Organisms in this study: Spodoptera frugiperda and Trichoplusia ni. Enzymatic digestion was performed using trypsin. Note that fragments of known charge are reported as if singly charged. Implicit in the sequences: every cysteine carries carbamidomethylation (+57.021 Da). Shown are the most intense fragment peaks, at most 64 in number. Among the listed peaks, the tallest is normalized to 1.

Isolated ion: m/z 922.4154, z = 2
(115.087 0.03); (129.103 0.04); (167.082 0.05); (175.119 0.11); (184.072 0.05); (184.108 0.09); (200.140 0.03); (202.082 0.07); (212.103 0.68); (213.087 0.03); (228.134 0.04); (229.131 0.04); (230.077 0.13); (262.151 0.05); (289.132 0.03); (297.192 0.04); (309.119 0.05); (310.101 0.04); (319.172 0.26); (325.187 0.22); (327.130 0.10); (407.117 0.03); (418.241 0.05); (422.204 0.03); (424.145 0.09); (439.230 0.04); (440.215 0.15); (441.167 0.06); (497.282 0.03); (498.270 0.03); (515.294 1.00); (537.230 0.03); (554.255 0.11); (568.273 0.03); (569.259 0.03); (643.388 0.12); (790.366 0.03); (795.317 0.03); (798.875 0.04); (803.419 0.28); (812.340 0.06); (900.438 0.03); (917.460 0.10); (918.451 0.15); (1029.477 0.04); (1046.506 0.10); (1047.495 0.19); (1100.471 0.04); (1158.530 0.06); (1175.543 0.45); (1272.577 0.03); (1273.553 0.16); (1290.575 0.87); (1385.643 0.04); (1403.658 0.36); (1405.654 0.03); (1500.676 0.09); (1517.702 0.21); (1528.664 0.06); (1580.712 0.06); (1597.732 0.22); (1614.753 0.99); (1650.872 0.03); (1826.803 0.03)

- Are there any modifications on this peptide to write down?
  Yes, namely deamidation on N6.

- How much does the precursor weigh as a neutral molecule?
  1842.816 Da. Working: subtract the proton mass 1.00728 from the m/z, then multiply by 2.

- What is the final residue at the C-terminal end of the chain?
  R = arginine.

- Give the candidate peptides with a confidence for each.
  NDPNLN(deam)EENCKPVGSR, 0.98

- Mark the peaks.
  515.294 (y5); 1614.753 (y14); 1290.575 (y11); 212.103 (internal PN); 1175.543 (y10); 1403.658 (y12); 803.419 (y7); 319.172 (y3); 1597.732 (y14-NH3); 325.187 (internal PNL); 1517.702 (y13); 1273.553 (y11-NH3); 440.215 (internal DPNL); 230.077 (b2); 643.388 (y6); 175.119 (y1); 554.255 (b5); 327.130 (b3); 1046.506 (y9); 917.460 (y8); 184.108 (internal PN-CO); 1500.676 (y13-NH3); 424.145 (b4-NH3); 202.082 (a2); 1158.530 (y10-NH3); 418.241 (y4); 262.151 (y2); 309.119 (b3-H2O); 1029.477 (y9-NH3); 798.875 (y14-H2O^2); 1385.643 (y12-H2O); 228.134 (internal NL); 310.101 (b3-NH3); 537.230 (b5-NH3); 569.259 (internal PNLN(deam)E); 289.132 (internal CK); 900.438 (y8-NH3); 213.087 (internal DP); 200.140 (internal NL-CO); 498.270 (y5-NH3); 497.282 (y5-H2O)

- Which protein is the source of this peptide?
  E1 ubiquitin-activating enzyme (LOC118269427, A0A2H1X2R9, Spodoptera frugiperda), residues 425 to 440.